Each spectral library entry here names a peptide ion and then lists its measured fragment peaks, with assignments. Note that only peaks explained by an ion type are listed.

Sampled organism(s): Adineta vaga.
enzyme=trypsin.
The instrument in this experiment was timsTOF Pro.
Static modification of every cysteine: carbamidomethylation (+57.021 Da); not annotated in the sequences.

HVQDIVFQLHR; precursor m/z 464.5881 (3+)
237.1351	96	b2
312.1782	350	y2
343.1631	41	internal VQD
347.1811	81	b3-18
365.1949	133	b3
408.2376	87	y3-17
425.2606	420	y3
456.2471	57	internal VQDI
480.2205	922	b4
536.2974	195	y4-17
553.3212	609	y4
565.3094	481	a5
569.3110	43	y9-18^2
593.3046	563	b5
664.3747	98	a6
683.3663	188	y5-17
692.3754	427	b6
700.3892	999	y5
799.4540	268	y6
839.4388	96	b7
912.5426	49	y7
Probability: 99%

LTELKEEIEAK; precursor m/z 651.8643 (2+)
314.1722	97	internal IEA
326.1710	275	b3-18
344.1824	328	b3
347.1938	343	y3
457.2677	141	b4
500.2726	237	internal ELKE
535.7892	280	y9-18^2
544.7962	262	y9^2
586.8123	98	y10-17^2
589.3187	315	y5
595.3228	725	y10^2
642.8558	398	p-18^2
643.3574	398	p-17^2
696.3925	117	b6-18
700.3518	269	y6-18
714.4044	178	b6
718.3632	823	y6
825.4373	115	b7-18
843.4468	418	b7
846.4542	999	y7
956.5288	147	b8
959.5392	454	y8
1085.5767	313	b9
1088.5848	355	y9
1189.6376	191	y10
Probability: 99%